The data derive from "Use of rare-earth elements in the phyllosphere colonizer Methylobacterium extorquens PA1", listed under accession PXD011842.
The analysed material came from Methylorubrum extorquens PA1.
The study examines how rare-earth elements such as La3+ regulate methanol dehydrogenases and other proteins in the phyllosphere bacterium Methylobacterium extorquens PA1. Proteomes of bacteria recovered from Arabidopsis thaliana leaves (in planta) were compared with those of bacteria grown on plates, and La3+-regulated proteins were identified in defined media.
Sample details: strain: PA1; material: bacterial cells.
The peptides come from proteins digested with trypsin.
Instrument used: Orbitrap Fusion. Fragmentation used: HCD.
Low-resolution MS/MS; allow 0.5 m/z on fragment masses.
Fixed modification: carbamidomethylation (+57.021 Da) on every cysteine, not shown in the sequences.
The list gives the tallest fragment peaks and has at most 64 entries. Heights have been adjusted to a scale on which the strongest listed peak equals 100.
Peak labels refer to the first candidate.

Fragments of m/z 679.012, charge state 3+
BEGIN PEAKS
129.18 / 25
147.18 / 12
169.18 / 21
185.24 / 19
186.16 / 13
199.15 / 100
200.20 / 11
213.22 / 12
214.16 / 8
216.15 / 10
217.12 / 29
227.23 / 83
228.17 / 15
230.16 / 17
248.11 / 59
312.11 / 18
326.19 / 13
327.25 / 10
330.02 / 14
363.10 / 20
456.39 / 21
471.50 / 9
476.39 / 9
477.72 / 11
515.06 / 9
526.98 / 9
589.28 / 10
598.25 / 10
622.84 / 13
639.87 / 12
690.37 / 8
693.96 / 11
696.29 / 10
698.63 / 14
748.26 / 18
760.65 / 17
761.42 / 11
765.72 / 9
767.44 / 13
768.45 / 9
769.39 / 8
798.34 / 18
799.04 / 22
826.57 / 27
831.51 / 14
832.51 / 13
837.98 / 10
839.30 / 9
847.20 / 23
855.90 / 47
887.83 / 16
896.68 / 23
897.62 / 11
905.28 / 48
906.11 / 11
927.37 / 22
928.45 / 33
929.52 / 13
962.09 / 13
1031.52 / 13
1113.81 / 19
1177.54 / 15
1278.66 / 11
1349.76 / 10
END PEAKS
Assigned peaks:
147.18 y(1)+
248.11 y(2)+
363.10 y(3)+
476.39 y(4)+
312.11 y(5)++
831.51 y(7)+
1177.54 y(10)+
589.28 y(10)++
1278.66 y(11)+
639.87 y(11)++
748.26 y(13)++
798.34 y(14)++
905.28 y(16)++
227.23 b(2)+
326.19 b(3)+
129.18 y(1)-H2O+
230.16 y(2)-H2O+
199.15 a(2)+
Sequences that fit:
1. ILVNTSETTNMAHFIDTK, 99%
Modifications: none | Cleavages seen: 12 of 17 | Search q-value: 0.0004 | Stretches of unproven order: S6-E7, T9-M11, A12-H13